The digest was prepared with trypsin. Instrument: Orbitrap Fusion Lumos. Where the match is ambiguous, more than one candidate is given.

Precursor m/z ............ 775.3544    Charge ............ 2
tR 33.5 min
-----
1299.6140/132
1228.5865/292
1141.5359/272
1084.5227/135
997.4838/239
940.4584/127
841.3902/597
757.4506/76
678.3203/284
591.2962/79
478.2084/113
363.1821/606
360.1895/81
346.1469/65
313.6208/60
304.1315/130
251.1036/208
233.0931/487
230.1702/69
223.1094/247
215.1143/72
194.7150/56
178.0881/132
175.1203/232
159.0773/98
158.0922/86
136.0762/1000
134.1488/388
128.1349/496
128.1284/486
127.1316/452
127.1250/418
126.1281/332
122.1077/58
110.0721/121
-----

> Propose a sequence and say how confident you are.
YSASGSGVYSLDMGR (confident, 99%)

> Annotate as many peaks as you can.
  136.0762 immonium Y
  158.0922 y1-NH3
  159.0773 int SA
  175.1203 y1
  215.1143 y2-NH3
  223.1094 a2
  233.0931 b2-H2O
  251.1036 b2
  304.1315 b3-H2O
  363.1821 y3
  478.2084 y4
  591.2962 y5
  678.3203 y6
  841.3902 y7
  940.4584 y8
  997.4838 y9
  1084.5227 y10
  1141.5359 y11
  1228.5865 y12
  1299.6140 y13